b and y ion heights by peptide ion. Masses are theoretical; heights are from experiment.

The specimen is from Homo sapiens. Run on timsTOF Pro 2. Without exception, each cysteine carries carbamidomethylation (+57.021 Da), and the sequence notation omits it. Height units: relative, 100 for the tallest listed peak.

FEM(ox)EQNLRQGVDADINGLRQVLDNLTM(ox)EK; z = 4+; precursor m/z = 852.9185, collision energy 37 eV
BEGIN PEAKS
• mz:277.1183, ab:70, ion:b2
• mz:424.1537, ab:100, ion:b3
• mz:524.2385, ab:90, ion:y4
• mz:532.7451, ab:6, ion:b8^2
• mz:553.1963, ab:40, ion:b4
• mz:596.7744, ab:53, ion:b9^2
• mz:625.2852, ab:95, ion:b10^2
• mz:674.8193, ab:93, ion:b11^2
• mz:681.2549, ab:36, ion:b5
• mz:732.3328, ab:5, ion:b12^2
• mz:751.3655, ab:56, ion:y6
• mz:795.2978, ab:43, ion:b6
• mz:823.9302, ab:66, ion:y14^2
• mz:880.4722, ab:62, ion:y15^2
• mz:973.5042, ab:65, ion:y17^2
• mz:979.4765, ab:53, ion:y8
• mz:1031.0177, ab:50, ion:y18^2
• mz:1064.4829, ab:58, ion:b8
• mz:1102.0316, ab:97, ion:b19^2
• mz:1329.6506, ab:49, ion:b23^2
END PEAKS

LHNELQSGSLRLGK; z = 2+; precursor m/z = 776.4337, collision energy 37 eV
BEGIN PEAKS
• mz:365.1932, ab:48, ion:b3
• mz:494.2358, ab:100, ion:b4
• mz:730.4570, ab:37, ion:y7
• mz:735.3784, ab:46, ion:b6
• mz:817.4890, ab:61, ion:y8
• mz:822.4105, ab:61, ion:b7
• mz:945.5476, ab:59, ion:y9
• mz:1058.6317, ab:58, ion:y10
• mz:1301.7172, ab:34, ion:y12
• mz:1348.7332, ab:97, ion:b12
END PEAKS

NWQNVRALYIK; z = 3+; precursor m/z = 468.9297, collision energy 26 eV
BEGIN PEAKS
• mz:260.1969, ab:63, ion:y2
• mz:423.2602, ab:38, ion:y3
• mz:488.8005, ab:33, ion:y8^2
• mz:552.8298, ab:100, ion:y9^2
• mz:573.2961, ab:39, ion:b9^2
• mz:629.8382, ab:36, ion:b10^2
• mz:645.8695, ab:55, ion:y10^2
• mz:862.5509, ab:37, ion:y7
• mz:869.4377, ab:8, ion:b7
• mz:1145.5851, ab:26, ion:b9
END PEAKS

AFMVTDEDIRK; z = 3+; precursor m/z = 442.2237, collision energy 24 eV
BEGIN PEAKS
• mz:303.2139, ab:49, ion:y2
• mz:330.6874, ab:68, ion:y5^2
• mz:388.2009, ab:66, ion:y6^2
• mz:416.2980, ab:40, ion:y3
• mz:438.7247, ab:62, ion:y7^2
• mz:488.2589, ab:65, ion:y8^2
• mz:531.3250, ab:19, ion:y4
• mz:553.7792, ab:54, ion:y9^2
• mz:627.3134, ab:71, ion:y10^2
• mz:660.3675, ab:63, ion:y5
• mz:775.3945, ab:27, ion:y6
• mz:876.4421, ab:100, ion:y7
• mz:975.5106, ab:49, ion:y8
END PEAKS

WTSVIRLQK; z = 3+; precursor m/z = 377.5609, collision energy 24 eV
BEGIN PEAKS
• mz:275.1714, ab:80, ion:y2
• mz:388.2554, ab:100, ion:y3
• mz:544.3566, ab:77, ion:y4
• mz:657.4406, ab:97, ion:y5
• mz:756.5090, ab:81, ion:y6
• mz:843.5411, ab:90, ion:y7
END PEAKS

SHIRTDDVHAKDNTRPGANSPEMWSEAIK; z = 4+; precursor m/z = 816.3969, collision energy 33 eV
BEGIN PEAKS
• mz:531.2598, ab:79, ion:b9^2
• mz:545.7655, ab:8, ion:y9^2
• mz:566.7783, ab:98, ion:b10^2
• mz:710.3580, ab:56, ion:b6
• mz:825.3849, ab:55, ion:b7
• mz:924.4534, ab:76, ion:b8
• mz:1061.5123, ab:86, ion:b9
• mz:1066.0155, ab:100, ion:y19^2
• mz:1087.0283, ab:63, ion:b20^2
• mz:1101.5341, ab:73, ion:y20^2
• mz:1402.1519, ab:88, ion:b25^2
END PEAKS

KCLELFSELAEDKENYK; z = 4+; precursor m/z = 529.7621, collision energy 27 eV
BEGIN PEAKS
• mz:398.6954, ab:46, ion:y6^2
• mz:402.2169, ab:51, ion:b3
• mz:424.2191, ab:38, ion:y3
• mz:463.2167, ab:78, ion:y7^2
• mz:498.7353, ab:100, ion:y8^2
• mz:531.2595, ab:46, ion:b4
• mz:553.2617, ab:42, ion:y4
• mz:555.2773, ab:39, ion:y9^2
• mz:596.3076, ab:49, ion:b10^2
• mz:619.7986, ab:95, ion:y10^2
• mz:644.3436, ab:95, ion:b5
• mz:663.3146, ab:50, ion:y11^2
• mz:681.3566, ab:27, ion:y5
• mz:736.8488, ab:62, ion:y12^2
• mz:791.4120, ab:52, ion:b6
• mz:796.3835, ab:35, ion:y6
• mz:925.4261, ab:34, ion:y7
• mz:996.4633, ab:42, ion:y8
• mz:1007.4866, ab:26, ion:b8
• mz:1238.5900, ab:38, ion:y10
END PEAKS

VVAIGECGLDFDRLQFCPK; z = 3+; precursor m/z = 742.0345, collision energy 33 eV
BEGIN PEAKS
• mz:270.1812, ab:44, ion:b3
• mz:404.1962, ab:34, ion:y3
• mz:440.2867, ab:29, ion:b5
• mz:551.2646, ab:34, ion:y4
• mz:605.8055, ab:46, ion:y9^2
• mz:663.3190, ab:22, ion:y10^2
• mz:679.3232, ab:18, ion:y5
• mz:748.3718, ab:36, ion:y12^2
• mz:786.3815, ab:12, ion:b8
• mz:792.4073, ab:18, ion:y6
• mz:828.3871, ab:43, ion:y13^2
• mz:837.4194, ab:7, ion:b15^2
• mz:892.9084, ab:32, ion:y14^2
• mz:921.4191, ab:95, ion:y15^2
• mz:977.9611, ab:66, ion:y16^2
• mz:1013.4797, ab:100, ion:y17^2
• mz:1014.4924, ab:30, ion:b10
• mz:1063.0139, ab:45, ion:y18^2
• mz:1063.5353, ab:30, ion:y8
END PEAKS